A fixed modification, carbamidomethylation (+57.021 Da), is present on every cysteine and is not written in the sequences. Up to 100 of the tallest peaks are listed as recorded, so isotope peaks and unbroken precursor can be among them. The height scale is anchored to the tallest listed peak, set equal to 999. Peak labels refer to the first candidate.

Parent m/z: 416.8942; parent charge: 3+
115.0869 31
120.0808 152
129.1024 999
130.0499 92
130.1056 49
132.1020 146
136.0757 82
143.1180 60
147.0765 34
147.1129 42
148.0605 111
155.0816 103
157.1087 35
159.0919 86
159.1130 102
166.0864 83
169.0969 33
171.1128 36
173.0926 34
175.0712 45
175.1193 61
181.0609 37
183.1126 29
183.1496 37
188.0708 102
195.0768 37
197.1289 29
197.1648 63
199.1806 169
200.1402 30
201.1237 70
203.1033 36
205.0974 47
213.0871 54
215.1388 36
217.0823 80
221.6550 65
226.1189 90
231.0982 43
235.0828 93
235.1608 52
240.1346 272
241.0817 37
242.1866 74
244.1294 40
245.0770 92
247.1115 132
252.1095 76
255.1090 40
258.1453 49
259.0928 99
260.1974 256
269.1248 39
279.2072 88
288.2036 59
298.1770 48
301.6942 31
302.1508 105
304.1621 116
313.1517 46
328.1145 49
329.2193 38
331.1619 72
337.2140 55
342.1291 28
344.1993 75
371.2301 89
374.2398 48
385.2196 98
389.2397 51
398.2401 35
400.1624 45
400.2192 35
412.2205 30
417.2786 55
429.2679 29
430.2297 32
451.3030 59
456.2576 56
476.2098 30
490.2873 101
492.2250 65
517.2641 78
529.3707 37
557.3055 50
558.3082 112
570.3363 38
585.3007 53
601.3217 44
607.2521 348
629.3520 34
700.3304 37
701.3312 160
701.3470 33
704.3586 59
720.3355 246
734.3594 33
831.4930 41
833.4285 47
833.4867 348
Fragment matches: 132.1020 (y1), 260.1974 (y2), 389.2397 (y3), 490.2873 (y4), 734.3594 (y6), 833.4285 (y7), 242.1866 (b2), 329.2193 (b3), 371.2301 (y3-H2O), 601.3217 (y5-H2O), 398.2401 (b4-H2O)
First choice: LKSSVDETEKL
Probability: 0.90
Chemical formula: C53H93N13O21
Calculated monoisotopic mass: 1247.6609 Da
Explained intensity: 11%
Bond coverage: 8 of 10
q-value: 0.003
Protein: Nop domain-containing protein (nol-58, O45012)
Observed mass: 1247.661 Da
Residues the ladder does not order: L1-K2, D6-E7

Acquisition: Sample species: Caenorhabditis elegans. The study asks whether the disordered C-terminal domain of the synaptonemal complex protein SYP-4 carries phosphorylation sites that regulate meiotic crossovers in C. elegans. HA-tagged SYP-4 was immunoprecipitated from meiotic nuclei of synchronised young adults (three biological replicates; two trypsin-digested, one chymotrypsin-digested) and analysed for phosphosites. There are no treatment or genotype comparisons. Sample conditions: strain: syp-4::ha(ie29); gfp::cosa-1(meIs8); genotype: HA-tagged SYP-4, GFP-tagged COSA-1; material: meiotic nuclei from germline; time: young adult (48 hours after L1); medium: peptone-enriched nematode growth medium with E. coli OP50; treatment: bait: anti-HA antibody (SYP-4::HA); extract: anti-HA immunoprecipitation, in-gel digestion. Digested with chymotrypsin.